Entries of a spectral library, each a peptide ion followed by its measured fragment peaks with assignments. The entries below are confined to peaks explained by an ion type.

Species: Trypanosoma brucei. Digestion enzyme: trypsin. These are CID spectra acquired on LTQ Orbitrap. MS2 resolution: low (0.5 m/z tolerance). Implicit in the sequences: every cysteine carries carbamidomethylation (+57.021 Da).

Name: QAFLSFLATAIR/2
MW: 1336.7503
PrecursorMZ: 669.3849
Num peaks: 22
288.17 44 y2
359.27 59 y3
442.25 87 b4-H2O
460.39 217 y4 or b4
529.43 38 b5-H2O
530.38 70 b5-NH3
531.45 317 y5
644.52 239 y6
645.51 37 y6 isotope
660.52 999 precursor-H2O^2
789.39 45 b7-H2O
790.39 114 b7-NH3
791.41 199 y7
878.50 464 y8
879.58 39 y8 isotope
991.53 121 y9
992.64 56 y9 isotope
1032.59 131 b10-H2O
1050.61 30 b10
1138.81 167 y10
1145.55 114 b11-H2O
1163.65 34 b11
Match probability: 0.99

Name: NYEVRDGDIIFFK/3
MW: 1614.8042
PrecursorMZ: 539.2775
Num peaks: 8
250.10 92 a2
278.10 93 b2
407.28 40 b3
441.47 90 y3
442.37 21 y3 isotope
605.38 175 y10^2
670.05 999 y11^2
751.61 34 y12^2
Match probability: 0.99

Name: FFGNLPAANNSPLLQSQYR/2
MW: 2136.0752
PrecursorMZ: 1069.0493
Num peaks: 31
466.33 113 y3 or b4
553.28 198 y4
562.34 215 b5-NH3
579.35 151 b5
681.40 207 y5
729.40 42 b7-H2O
747.46 81 b7
780.12 315 y14^2
794.43 228 y6
795.52 90 y6 isotope
801.61 43 b8-NH3
818.32 100 b8
836.74 136 y15^2
893.71 47 y16^2
932.54 44 b9
1004.53 583 y8
1005.51 177 y8 isotope
1205.63 120 y10
1206.45 53 y10 isotope
1319.73 267 y11
1320.87 95 y11 isotope
1390.84 257 y12
1391.91 82 y12 isotope
1439.61 112 b14-NH3
1456.69 117 b14
1558.74 999 y14
1559.76 389 y14 isotope
1566.72 64 b15-H2O
1584.67 145 b15
1585.66 111 b15 isotope
1963.22 41 b18
Match probability: 0.99